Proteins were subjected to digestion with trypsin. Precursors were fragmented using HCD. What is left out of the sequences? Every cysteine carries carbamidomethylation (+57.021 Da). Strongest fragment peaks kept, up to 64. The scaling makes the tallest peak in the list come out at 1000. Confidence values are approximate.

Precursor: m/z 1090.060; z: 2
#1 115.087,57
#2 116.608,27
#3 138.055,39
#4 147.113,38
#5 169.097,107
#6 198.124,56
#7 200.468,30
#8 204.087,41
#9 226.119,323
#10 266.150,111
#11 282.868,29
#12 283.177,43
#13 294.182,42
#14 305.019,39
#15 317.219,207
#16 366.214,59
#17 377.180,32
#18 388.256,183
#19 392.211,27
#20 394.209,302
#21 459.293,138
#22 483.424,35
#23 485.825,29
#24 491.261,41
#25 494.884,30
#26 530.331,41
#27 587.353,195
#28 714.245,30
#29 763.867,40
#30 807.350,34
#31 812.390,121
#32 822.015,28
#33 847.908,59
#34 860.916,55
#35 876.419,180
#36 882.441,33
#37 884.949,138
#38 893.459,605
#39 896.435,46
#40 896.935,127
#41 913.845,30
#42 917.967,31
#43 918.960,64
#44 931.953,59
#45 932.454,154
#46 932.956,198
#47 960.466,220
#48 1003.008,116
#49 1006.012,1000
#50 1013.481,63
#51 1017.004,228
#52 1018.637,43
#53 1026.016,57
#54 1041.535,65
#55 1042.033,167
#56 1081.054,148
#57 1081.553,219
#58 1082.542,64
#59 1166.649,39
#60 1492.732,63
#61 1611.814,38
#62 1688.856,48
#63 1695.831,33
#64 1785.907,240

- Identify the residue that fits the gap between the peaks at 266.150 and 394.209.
  The spacing of 128.059 matches glutamine (Q), whose residue mass is 128.059.

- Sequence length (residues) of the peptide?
  Number of residues: 21.

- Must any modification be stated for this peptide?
  No, none.

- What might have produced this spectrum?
  PAPQPPVPRPEHCEGAAAGLK
Estimated confidence: 0.99
Also possible: none close

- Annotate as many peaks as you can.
  147.11 y1
169.10 b2
198.12 int PQ-CO
226.12 int PQ
266.15 b3
294.18 int PPV
317.22 y3
366.21 a4
377.18 b4-NH3
388.26 y4
394.21 b4
459.29 y5
491.26 b5
530.33 y6
587.35 y7
860.92 b16++
876.42 y9
884.95 y17-NH3++
893.46 y17++
896.44 b17++
931.95 b18++
960.47 b19++
1006.01 y19++
1013.48 y10
1017.00 b20++
1041.54 y20++
1081.05 parent-H2O++
1081.55 parent-NH3++
1492.73 y14
1688.86 y16
1785.91 y17

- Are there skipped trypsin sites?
  None.

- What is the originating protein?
  Protein ZNRD2 (ZNRD2, O60232), residues 113 to 133.

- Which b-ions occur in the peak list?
  b2, b3, b4, b5, b16, b17, b18, b19 and b20.

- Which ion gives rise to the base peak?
  It is y19++ at m/z 1006.012: the last 19 residues (PQPPVPRPEHCEGAAAGLK), charge 2+.